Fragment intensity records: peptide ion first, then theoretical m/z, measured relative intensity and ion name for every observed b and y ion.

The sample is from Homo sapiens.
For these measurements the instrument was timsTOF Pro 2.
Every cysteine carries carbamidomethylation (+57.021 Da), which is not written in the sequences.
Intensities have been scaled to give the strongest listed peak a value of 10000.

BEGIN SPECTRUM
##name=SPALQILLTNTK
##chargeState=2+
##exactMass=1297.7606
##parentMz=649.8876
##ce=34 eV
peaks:
[256.1292,7510](b3) [362.2034,2534](y3) [369.2133,9390](b4) [463.2511,5444](y4) [497.2718,5493](b5)
[576.3351,6523](y5) [610.3559,6763](b6) [689.4192,10000](y6) [723.4399,6479](b7) [802.5033,8218](y7)
[836.5240,4883](b8) [930.5619,5444](y8) [937.5717,2394](b9) [1043.6459,2347](y9) [1051.6146,1877](b10)
[1114.6830,2722](y10) [1152.6624,2394](b11) [1211.7358,1174](y11)
END SPECTRUM

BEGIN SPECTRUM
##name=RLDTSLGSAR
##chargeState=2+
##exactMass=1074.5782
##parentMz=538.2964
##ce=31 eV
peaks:
[385.2194,2089](b3) [390.2096,2222](y4) [486.2671,2089](b4) [503.2936,933](y5) [573.2991,2134](b5)
[590.3256,2489](y6) [686.3832,1466](b6) [691.3734,10000](y7) [743.4046,3110](b7) [806.4003,5024](y8)
[830.4366,1689](b8) [901.4738,3379](b9) [919.4843,2222](y9)
END SPECTRUM

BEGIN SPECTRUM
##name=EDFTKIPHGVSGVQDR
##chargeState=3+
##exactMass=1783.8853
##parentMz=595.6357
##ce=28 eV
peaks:
[245.0768,3916](b2) [392.1452,4578](b3) [477.7412,4758](y9^2+) [484.7455,4639](b8^2+) [493.1929,3977](b4)
[513.2562,7954](b9^2+) [517.2729,1747](y4) [526.2676,5781](y10^2+) [562.7904,10000](b10^2+) [574.2944,6626](y5)
[582.8096,4097](y11^2+) [606.3064,4216](b11^2+) [621.2878,2048](b5) [646.8571,5181](y12^2+) [661.3264,3916](y6)
[697.3810,4338](y13^2+) [734.3719,3313](b6) [760.3948,4519](y7) [770.9152,4036](y14^2+) [805.8941,6748](b15^2+)
[817.4163,9336](y8) [828.4286,5239](y15^2+) [831.4247,1385](b7) [954.4752,3013](y9) [968.4836,1506](b8)
[1025.5051,1326](b9) [1051.5280,3013](y10)
END SPECTRUM